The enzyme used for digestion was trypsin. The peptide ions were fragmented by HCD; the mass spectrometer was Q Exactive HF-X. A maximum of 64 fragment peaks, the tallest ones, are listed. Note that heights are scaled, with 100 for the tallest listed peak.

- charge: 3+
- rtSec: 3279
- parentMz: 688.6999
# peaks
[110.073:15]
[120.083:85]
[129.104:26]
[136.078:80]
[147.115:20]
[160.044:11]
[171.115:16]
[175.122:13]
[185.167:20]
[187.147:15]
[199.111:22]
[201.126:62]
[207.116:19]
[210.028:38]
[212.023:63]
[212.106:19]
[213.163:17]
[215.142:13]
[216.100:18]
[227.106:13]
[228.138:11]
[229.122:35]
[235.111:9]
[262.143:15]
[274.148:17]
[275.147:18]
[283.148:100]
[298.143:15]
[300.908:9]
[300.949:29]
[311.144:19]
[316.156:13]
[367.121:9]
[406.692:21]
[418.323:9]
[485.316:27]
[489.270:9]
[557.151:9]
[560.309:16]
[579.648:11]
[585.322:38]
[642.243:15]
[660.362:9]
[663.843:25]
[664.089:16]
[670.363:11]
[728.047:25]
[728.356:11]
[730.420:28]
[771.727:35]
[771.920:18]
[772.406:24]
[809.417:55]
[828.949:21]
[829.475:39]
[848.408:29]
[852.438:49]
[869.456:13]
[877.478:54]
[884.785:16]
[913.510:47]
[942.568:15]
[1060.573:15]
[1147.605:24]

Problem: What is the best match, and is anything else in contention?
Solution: FYPNGTFASHLVGLAQVDK (99%)

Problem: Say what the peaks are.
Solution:
Imm-H: 110.073
Imm-F: 120.083
y1-H2O: 129.104
Imm-Y: 136.078
y1: 147.115
y2: 262.143
a2: 283.148
b2: 311.144
y4: 489.270
y5: 560.309
y17^3: 585.322
y7: 730.420
y15^2: 771.920
y16^2: 828.949
y8: 829.475
b16^2: 852.438
y17^2: 877.478
y9: 942.568